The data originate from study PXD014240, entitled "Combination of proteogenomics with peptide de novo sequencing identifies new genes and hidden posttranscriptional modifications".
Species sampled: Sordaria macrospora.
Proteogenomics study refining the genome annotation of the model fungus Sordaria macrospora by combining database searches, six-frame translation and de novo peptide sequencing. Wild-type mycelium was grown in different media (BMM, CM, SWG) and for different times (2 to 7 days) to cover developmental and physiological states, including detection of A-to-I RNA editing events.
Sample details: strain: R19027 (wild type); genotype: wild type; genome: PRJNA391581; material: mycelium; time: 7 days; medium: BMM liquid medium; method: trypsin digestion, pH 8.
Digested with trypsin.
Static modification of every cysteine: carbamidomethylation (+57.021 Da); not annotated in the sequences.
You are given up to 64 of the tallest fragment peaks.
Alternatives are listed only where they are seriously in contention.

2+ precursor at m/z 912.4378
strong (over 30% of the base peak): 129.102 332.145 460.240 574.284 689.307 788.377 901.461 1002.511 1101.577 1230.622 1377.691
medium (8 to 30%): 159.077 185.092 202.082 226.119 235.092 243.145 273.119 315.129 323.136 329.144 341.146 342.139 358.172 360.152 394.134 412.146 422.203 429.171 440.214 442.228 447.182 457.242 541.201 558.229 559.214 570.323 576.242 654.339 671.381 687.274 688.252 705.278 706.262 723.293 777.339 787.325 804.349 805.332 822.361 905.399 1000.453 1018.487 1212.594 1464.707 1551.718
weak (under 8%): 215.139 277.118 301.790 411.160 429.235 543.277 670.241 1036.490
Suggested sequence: TGNSSFEVTLVDNKPSE (confidence 0.99)
Mods: none | Elemental formula: C77H122N20O31 | Monoisotopic mass: 1822.8585 Da | Bonds covered: 14 of 16 | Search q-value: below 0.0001 | Protein's organism: Sordaria macrospora | Observed mass: 1822.861 Da
Annotated peaks: 159.077 = b2 | 185.092 = PS internal | 202.082 = NS internal | 215.139 = TL internal | 235.092 = y2 | 243.145 = NK internal | 273.119 = b3 | 277.118 = FE internal | 329.144 = VDN internal | 332.145 = y3 | 342.139 = b4-H2O | 358.172 = DNK internal | 360.152 = b4 | 429.171 = b5-H2O | 429.235 = TLVD internal | 442.228 = y4-H2O | 447.182 = b5 | 457.242 = VDNK internal | 460.240 = y4 | 574.284 = y5 | 576.242 = b6-H2O | 689.307 = y6 | 705.278 = b7-H2O | 706.262 = b7-NH3 | 723.293 = b7 | 788.377 = y7 | 804.349 = b8-H2O | 805.332 = b8-NH3 | 822.361 = b8 | 901.461 = y8 | 905.399 = b9-H2O | 1002.511 = y9 | 1018.487 = b10-H2O | 1036.490 = b10 | 1101.577 = y10 | 1212.594 = y11-H2O | 1230.622 = y11 | 1377.691 = y12 | 1464.707 = y13